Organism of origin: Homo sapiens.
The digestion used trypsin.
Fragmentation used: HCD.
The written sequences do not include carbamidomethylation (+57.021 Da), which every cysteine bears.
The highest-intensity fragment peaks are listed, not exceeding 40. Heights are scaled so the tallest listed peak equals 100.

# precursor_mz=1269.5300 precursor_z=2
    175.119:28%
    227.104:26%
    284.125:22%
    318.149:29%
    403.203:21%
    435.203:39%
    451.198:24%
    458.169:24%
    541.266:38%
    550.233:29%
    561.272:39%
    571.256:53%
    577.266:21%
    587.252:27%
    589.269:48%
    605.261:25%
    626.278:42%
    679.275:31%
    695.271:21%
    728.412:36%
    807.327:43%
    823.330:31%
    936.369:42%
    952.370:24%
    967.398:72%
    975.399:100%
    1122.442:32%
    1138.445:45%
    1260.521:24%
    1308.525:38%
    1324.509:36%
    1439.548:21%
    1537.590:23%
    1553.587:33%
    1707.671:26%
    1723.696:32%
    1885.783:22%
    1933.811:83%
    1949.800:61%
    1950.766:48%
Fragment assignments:
y1 175.119
y3 451.198
y5 695.271
y6 823.330
y7 952.370
y8 1138.445
y10 1324.509
y11 1439.548
y12 1553.587
y14 1723.696
y16 1949.800
y16^2 975.399
b4 403.203
b6 589.269
y16-CH4SO 1885.783
b6-H2O 571.256
a6 561.272
precursor-H2O^2 1260.521
int. EP 227.104
int. GEP 284.125
int. PEGLND 626.278
Possible sequences: {"MGLTGEPEGLNDGEWEQEDM[+15.9949]ER": 0.60, "M[+15.9949]GLTGEPEGLNDGEWEQEDMER": 0.35}
Measured neutral mass: 2537.045 Da